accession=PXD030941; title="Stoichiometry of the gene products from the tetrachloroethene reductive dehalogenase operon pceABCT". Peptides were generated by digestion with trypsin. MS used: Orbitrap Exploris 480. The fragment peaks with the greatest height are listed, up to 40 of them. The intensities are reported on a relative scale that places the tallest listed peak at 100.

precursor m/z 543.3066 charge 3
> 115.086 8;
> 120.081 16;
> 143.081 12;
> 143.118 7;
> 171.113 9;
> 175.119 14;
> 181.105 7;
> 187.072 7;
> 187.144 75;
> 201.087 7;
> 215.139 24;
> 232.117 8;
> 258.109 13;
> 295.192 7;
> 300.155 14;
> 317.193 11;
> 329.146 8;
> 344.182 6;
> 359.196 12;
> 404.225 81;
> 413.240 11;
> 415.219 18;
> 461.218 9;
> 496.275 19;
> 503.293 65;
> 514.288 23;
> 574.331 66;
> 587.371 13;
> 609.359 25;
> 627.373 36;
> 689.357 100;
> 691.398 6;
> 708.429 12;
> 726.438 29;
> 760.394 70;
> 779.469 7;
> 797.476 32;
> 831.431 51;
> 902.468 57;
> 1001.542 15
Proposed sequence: TIEAVLVAAADAVSAAR
Chance of being right: 0.99
Other contenders: nothing close
Modified residues: none; Theoretical neutral mass: 1626.8941 Da; Precursor mass error: +2.4 ppm; Bonds covered: 14 of 16; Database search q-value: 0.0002; Precursor neutral mass: 1626.898 Da; Residues whose order the peaks leave open: T1-I2
Ion assignments:
internal AA-CO: 115.086
internal AA: 143.081
internal AV-CO: 143.118
internal AV: 171.113
y1: 175.119
internal AD: 187.072
a2: 187.144
internal EA: 201.087
b2: 215.139
internal AAD: 258.109
internal EAV: 300.155
y3: 317.193
internal AAAD: 329.146
b3: 344.182
y4: 404.225
internal IEAV: 413.240
b4: 415.219
b5-H2O: 496.275
y5: 503.293
b5: 514.288
y6: 574.331
b6-H2O: 609.359
b6: 627.373
y7: 689.357
b7-H2O: 708.429
b7: 726.438
y8: 760.394
b8-H2O: 779.469
b8: 797.476
y9: 831.431
y10: 902.468
y11: 1001.542